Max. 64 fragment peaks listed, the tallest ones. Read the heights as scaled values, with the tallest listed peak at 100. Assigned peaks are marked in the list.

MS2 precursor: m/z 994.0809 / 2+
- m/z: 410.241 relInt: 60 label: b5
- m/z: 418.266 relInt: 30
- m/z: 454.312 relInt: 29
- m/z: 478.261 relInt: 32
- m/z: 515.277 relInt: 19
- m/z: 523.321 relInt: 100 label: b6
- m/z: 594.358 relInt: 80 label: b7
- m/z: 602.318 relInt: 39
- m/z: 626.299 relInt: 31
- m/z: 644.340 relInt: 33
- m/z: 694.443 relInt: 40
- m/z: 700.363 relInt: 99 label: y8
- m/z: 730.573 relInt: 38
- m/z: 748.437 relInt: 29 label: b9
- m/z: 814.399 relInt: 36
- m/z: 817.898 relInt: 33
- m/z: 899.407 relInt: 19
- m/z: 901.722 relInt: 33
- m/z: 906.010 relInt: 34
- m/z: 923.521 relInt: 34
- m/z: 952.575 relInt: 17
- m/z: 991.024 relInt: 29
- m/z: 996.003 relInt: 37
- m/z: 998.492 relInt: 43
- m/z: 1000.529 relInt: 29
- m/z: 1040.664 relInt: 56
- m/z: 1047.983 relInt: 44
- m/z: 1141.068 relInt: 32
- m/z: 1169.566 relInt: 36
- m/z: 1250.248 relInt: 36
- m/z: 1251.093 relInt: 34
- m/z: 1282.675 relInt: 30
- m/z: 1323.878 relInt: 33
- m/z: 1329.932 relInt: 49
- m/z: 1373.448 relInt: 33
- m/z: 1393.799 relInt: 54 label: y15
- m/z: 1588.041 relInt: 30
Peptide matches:
* [+26.0157]-VLGGGLAPGSLILIGGDPGIGK, 0.40
Observed mass: 1986.147 Da

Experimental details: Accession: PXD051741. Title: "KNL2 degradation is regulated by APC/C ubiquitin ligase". The sample was sourced from Arabidopsis thaliana. Proteins were cut into peptides with trypsin. Instrument: maXis.